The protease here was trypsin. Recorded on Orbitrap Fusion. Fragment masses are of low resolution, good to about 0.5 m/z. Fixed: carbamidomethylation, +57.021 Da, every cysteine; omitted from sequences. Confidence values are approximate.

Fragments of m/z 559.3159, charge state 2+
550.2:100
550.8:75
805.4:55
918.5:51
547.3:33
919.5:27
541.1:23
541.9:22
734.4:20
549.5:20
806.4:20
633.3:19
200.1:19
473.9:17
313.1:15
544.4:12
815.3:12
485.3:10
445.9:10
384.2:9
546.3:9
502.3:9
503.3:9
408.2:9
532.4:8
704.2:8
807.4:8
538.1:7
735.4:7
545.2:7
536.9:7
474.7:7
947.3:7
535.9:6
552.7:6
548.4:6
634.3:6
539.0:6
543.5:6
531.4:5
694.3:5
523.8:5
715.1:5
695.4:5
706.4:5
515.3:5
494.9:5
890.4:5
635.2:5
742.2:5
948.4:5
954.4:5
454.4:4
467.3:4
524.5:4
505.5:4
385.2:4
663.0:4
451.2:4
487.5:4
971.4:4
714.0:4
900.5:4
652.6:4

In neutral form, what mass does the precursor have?
Take the m/z, subtract 1.00728, multiply what remains by 2, and you get 1116.617 Da.

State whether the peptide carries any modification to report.
No.

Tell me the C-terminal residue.
Lysine (K).

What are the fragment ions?
633.3 = y5, 734.4 = y6, 805.4 = y7, 918.5 = y8, 523.8 = y9++, 200.1 = b2, 313.1 = b3, 384.2 = b4, 485.3 = b5, 900.5 = y8-H2O, 467.3 = b5-H2O, 694.3 = b7-NH3, 954.4 = b9-NH3, 550.2 = parent-H2O++, 634.3 = y5 isotope, 735.4 = y6 isotope, 806.4 = y7 isotope, 919.5 = y8 isotope

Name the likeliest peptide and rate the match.
AQIATPEFLK [99%]